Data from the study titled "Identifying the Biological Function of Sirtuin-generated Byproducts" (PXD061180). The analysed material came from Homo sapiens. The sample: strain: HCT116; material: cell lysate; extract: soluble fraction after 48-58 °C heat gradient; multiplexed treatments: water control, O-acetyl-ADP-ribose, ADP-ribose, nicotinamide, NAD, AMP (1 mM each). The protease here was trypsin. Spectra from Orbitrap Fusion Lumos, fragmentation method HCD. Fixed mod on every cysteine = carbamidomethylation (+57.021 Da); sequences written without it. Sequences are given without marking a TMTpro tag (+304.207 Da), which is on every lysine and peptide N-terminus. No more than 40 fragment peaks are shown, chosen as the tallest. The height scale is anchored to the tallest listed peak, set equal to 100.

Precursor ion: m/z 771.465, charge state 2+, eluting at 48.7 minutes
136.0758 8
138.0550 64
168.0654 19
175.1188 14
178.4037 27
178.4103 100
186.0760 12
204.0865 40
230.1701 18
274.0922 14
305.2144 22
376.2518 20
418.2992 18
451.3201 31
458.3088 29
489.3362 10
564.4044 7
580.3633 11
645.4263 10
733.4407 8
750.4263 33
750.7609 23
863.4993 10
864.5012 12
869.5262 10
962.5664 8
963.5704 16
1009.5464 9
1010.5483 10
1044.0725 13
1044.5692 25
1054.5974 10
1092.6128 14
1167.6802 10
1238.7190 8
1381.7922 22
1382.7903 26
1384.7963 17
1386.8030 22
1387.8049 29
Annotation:
451.3201: y1 +K
580.3633: y2 +E
376.2518: b1 +A
489.3362: b2 +L
863.4993: b5 +TCL
962.5664: b6 +V
305.2144: whole tag
Leading candidate: ALTCLVEK (highly likely, 90%)
Chemical formula: C56[13C]14H122N12[15N]4O19S
Monoisotopic mass: 1540.9144 Da
Backbone bonds with an ion: 5 of 7
Specificity: one end was not made by the enzyme